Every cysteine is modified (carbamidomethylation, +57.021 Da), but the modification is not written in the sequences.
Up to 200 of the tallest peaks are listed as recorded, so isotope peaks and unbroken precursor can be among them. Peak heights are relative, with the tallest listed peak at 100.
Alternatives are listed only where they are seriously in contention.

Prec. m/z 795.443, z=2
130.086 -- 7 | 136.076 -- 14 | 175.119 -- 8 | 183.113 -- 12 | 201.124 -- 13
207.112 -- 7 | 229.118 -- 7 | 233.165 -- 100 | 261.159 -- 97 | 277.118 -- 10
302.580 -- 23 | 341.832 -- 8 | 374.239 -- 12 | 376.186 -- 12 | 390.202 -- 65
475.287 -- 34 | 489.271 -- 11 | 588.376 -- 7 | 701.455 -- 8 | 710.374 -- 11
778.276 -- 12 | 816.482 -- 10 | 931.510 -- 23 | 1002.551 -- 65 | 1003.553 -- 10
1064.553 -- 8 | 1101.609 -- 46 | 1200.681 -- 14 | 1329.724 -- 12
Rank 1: LFEVVADDLLTLNK
Confidence: very strong
Theoretical neutral mass: 1588.8712 Da | Intensity explained: 84% | Organism: Cajanus cajan | Order taken from the database: L1-F2, N13-K14
Matched peaks:
mz,ion
374.24,y3+
475.29,y4+
588.38,y5+
701.46,y6+
816.48,y7+
931.51,y8+
1002.55,y9+
1101.61,y10+
1200.68,y11+
261.16,b2+
390.20,b3+
489.27,b4+
1329.72,b12+
130.09,y1-NH3+
233.17,a2+
201.12,int EV-CO
229.12,int EV
277.12,int FE
376.19,int FEV
1003.55,y9+ isotope

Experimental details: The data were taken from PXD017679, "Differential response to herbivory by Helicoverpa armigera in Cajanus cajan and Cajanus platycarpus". In terms of species, the sample is from Cajanus cajan. Sample conditions: material: leaf. The enzyme used for digestion was trypsin. Instrument of acquisition: Q Exactive HF.